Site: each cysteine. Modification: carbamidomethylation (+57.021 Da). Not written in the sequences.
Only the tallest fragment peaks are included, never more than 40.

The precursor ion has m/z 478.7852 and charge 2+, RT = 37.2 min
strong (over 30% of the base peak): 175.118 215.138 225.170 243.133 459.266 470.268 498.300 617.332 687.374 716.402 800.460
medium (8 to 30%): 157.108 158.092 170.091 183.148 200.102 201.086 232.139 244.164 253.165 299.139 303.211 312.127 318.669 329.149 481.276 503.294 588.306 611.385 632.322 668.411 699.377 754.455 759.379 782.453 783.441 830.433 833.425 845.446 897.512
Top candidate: RLVEIGNR
Certainty: 0.99
Formula: C40H73N15O12 | Calculated monoisotopic mass: 955.5563 Da | Intensity explained: 56% | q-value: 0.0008 | Precursor neutral mass: 955.556 Da
Annotation: y1-H2O+ 157.108, y1-NH3+ 158.092, y1+ 175.118, internal-EI-CO 215.138, internal-EI 243.133, b2-NH3+ 253.165, y4+ 459.266, parent-NH3++ 470.268, b4-NH3+ 481.276, b4+ 498.300, y5+ 588.306, b5+ 611.385, b6+ 668.411, y6+ 687.374, a7+ 754.455, b7+ 782.453, y7-NH3+ 783.441, y7+ 800.460

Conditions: Protein digestion was performed with trypsin. The mass spectrometer used for acquisition was Q Exactive.